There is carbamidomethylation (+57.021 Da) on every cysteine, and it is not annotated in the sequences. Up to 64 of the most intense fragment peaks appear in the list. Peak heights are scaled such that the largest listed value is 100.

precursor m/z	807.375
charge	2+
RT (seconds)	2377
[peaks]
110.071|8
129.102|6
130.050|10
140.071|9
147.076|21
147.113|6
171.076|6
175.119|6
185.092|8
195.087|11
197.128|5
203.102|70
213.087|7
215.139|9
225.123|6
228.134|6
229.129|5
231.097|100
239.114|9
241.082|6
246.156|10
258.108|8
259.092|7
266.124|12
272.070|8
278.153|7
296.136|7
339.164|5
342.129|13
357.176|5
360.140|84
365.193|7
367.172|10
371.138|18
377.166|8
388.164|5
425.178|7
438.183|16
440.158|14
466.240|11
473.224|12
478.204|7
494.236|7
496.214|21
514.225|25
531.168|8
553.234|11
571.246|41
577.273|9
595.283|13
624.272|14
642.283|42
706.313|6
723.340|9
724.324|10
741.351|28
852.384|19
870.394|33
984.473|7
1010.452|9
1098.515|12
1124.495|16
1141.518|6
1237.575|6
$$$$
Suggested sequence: TEELNR[+0.9840]EVAGHTEQ
Assignment confidence: 99%
PTMs: citrullination on R6; Formula: C65H104N20O28; Calculated monoisotopic mass: 1612.7329 Da; Share of listed intensity explained: 76%; Backbone bonds with an ion: 10 of 13; Protein match: Keratin, type I cytoskeletal 19 (KRT19, P08727); Protein positions: 275-288; Precursor neutral mass: 1612.735 Da
Peak identities: imm(H) 110.07, y1-17 130.05, y1 147.08, int(GH) 195.09, a2 203.10, b2-18 213.09, int(LN) 228.13, b2 231.10, int(HT) 239.11, y2-18 258.11, y2-17 259.09, int(AGH) 266.12, int(GHT) 296.14, int(ELN-18) 339.16, b3-18 342.13, int(ELN) 357.18, b3 360.14, int(VAGH) 365.19, int(AGHT) 367.17, y3 377.17, int(GHTE) 425.18, b4 473.22, y4-18 496.21, y4 514.23, y5-18 553.23, y5 571.25, y6-18 624.27, y6 642.28, y7-18 723.34, y7-17 724.32, y7 741.35, y8-18 852.38, y8 870.39, y9-17 1010.45, y10-17 1124.50, y10 1141.52, b11 1237.58

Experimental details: The sample comes from Homo sapiens. Proteins from tissues or cells fractionated by SDS-PAGE (gel bands) or tryptic peptides fractionated by basic pH reversed-phase chromatography; fractions analysed by LC-MS/MS on LTQ Orbitrap Velos or Elite with high-resolution MS and MS/MS. Recorded for this sample: clinical group: histologically normal; time: adult; material: gallbladder; extract: basic reversed-phase peptide fractionation; method: basic reversed-phase fractionation, LTQ Orbitrap Elite; fraction: 11. Fragmentation | HCD.